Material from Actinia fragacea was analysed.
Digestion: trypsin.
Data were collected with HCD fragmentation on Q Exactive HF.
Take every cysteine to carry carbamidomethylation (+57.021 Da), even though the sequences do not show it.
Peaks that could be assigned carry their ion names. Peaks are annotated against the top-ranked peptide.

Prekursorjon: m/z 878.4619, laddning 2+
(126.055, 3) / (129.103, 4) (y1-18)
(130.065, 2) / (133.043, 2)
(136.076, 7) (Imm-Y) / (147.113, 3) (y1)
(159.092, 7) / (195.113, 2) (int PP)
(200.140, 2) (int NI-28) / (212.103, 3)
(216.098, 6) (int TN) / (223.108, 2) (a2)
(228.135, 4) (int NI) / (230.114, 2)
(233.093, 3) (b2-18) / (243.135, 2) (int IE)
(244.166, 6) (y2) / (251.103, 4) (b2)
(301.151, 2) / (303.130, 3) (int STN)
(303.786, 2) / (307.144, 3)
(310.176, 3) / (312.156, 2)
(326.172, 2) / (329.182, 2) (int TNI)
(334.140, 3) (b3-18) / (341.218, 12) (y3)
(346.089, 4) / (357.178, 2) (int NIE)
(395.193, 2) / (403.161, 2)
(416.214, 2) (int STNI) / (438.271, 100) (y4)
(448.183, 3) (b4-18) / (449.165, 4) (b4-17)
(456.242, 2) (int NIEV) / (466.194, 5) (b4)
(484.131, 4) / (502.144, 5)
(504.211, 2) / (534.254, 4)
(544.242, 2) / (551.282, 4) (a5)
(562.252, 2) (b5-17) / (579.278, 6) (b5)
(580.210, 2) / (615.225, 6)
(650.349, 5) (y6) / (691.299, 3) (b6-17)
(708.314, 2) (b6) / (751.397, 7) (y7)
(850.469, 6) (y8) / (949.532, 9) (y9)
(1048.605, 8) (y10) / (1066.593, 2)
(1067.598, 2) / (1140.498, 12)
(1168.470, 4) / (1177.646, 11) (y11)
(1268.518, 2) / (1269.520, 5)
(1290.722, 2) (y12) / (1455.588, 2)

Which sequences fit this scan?
YSTNIEVVVTPDPPPK (confidence 0.99)